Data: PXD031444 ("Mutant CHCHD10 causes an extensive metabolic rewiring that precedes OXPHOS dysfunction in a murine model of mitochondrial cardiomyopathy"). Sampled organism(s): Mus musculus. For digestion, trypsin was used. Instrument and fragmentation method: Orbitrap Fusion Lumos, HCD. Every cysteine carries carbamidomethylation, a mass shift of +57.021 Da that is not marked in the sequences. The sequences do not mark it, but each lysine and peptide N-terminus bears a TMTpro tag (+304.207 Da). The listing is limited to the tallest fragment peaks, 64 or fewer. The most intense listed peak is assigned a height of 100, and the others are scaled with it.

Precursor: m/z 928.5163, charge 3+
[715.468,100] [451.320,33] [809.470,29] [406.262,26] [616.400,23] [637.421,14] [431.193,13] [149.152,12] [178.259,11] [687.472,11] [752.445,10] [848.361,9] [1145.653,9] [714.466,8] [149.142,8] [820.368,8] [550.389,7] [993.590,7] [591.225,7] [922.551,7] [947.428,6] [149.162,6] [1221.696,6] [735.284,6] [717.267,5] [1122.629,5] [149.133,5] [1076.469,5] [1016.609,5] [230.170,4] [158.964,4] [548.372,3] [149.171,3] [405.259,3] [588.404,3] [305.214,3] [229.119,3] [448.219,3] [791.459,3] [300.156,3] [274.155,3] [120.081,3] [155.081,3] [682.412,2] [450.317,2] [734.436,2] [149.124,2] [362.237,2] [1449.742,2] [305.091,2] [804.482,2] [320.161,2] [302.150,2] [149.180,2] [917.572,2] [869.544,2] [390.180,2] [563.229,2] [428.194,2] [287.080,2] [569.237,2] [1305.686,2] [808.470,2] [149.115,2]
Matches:
  TPLVPGFECSGIVEALGDSVK | 0.99
Mods: only the fixed ones; Monoisotopic mass: 2782.5072 Da; Precursor error: +7.1 ppm; Explained intensity: 71%; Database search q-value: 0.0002; Observed mass: 2782.527 Da; Stretches of unproven order: P2-L3, P5-G6, S10-G11
Assignments:
y1 +K	451.320
y2 +V	550.389
y3 +S	637.421
y4 +D	752.445
y5 +G	809.470
y6 +L	922.551
y7 +A	993.590
y8 +E	1122.629
y9 +V	1221.696
b1 +T	406.262
b3 +PL	616.400
b4 +V	715.468
b6 +PG	869.544
b7 +F	1016.609
b8 +E	1145.653
b9 +C	1305.686
b11 +SG	1449.742
y4-H2O	734.436
y5-H2O	791.459
a3	588.404
a4	687.472
int PG	155.081
int VE	229.119
int CSG-H2O	287.080
int VEA	300.156
int PGF	302.150
int CSG	305.091
int PGFE	431.193
int PGFEC	591.225
imm F	120.081
intact tag	305.214